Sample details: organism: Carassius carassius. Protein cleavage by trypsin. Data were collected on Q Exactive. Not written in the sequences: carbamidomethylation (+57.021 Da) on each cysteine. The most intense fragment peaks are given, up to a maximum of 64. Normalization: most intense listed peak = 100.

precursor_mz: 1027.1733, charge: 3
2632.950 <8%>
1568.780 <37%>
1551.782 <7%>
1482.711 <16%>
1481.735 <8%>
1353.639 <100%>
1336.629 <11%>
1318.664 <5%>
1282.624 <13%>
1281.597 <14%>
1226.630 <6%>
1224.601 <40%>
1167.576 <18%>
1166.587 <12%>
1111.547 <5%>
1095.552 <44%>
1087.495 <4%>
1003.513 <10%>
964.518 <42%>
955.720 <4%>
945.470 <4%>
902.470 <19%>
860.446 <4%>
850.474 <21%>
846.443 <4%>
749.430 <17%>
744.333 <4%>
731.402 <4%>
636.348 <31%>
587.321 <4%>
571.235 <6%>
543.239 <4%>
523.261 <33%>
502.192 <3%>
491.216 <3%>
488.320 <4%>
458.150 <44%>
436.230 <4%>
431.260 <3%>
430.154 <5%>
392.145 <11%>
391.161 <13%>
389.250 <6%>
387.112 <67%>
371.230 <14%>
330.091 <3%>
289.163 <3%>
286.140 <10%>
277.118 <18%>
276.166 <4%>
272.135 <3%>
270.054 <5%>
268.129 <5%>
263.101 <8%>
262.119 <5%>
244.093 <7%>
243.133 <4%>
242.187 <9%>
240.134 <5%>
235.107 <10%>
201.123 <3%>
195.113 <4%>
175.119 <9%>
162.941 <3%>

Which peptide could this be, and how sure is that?
IKENFEVFDFELSKEEMNTILSFNR
Certainty: very high

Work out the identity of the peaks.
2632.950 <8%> ?
1568.780 <37%> y13
1551.782 <7%> ?
1482.711 <16%> ?
1481.735 <8%> y12
1353.639 <100%> y11
1336.629 <11%> y11-NH3
1318.664 <5%> ?
1282.624 <13%> ?
1281.597 <14%> ?
1226.630 <6%> ?
1224.601 <40%> y10
1167.576 <18%> ?
1166.587 <12%> ?
1111.547 <5%> ?
1095.552 <44%> y9
1087.495 <4%> ?
1003.513 <10%> ?
964.518 <42%> y8
955.720 <4%> ?
945.470 <4%> ?
902.470 <19%> ?
860.446 <4%> b7
850.474 <21%> y7
846.443 <4%> ?
749.430 <17%> y6
744.333 <4%> ?
731.402 <4%> ?
636.348 <31%> y5
587.321 <4%> ?
571.235 <6%> ?
543.239 <4%> ?
523.261 <33%> y4
502.192 <3%> ?
491.216 <3%> int(EVFD)
488.320 <4%> ?
458.150 <44%> ?
436.230 <4%> y3
431.260 <3%> ?
430.154 <5%> ?
392.145 <11%> int(DFE)
391.161 <13%> int(ENF)
389.250 <6%> ?
387.112 <67%> ?
371.230 <14%> b3
330.091 <3%> ?
289.163 <3%> y2
286.140 <10%> ?
277.118 <18%> int(FE)
276.166 <4%> ?
272.135 <3%> y2-NH3
270.054 <5%> ?
268.129 <5%> ?
263.101 <8%> int(FD)
262.119 <5%> int(NF)
244.093 <7%> int(EN)
243.133 <4%> int(EL)
242.187 <9%> b2
240.134 <5%> ?
235.107 <10%> int(SF)
201.123 <3%> int(LS)
195.113 <4%> ?
175.119 <9%> y1
162.941 <3%> ?

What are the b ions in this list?
b2, b3 and b7.